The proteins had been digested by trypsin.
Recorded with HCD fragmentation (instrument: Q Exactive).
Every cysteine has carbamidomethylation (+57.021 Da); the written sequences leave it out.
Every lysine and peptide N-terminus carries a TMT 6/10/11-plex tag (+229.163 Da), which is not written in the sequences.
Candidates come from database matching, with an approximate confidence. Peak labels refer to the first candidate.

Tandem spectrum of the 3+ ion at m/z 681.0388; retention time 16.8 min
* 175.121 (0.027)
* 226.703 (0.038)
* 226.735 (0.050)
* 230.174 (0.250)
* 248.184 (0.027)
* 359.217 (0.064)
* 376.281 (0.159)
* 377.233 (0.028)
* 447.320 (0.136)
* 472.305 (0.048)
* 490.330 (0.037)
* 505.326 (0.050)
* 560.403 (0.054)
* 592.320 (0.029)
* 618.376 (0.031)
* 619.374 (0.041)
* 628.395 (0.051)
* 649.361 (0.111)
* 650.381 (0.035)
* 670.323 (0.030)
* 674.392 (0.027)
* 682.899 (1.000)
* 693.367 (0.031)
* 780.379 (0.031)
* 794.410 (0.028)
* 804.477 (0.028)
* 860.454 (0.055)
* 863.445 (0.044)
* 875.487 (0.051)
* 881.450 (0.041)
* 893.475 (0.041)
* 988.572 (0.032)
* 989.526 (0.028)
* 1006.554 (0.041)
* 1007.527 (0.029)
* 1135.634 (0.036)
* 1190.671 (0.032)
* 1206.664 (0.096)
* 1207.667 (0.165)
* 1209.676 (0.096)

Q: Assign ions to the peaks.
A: intact tag (230.17); y1 (376.28); y2 (447.32); y3 (560.40); b7-H2O (863.45); b7 (881.45); b5 (693.37); b4 (592.32); b6 (794.41); y5 (804.48)

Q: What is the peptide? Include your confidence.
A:
* STSSTTSLNEDELAK: 99%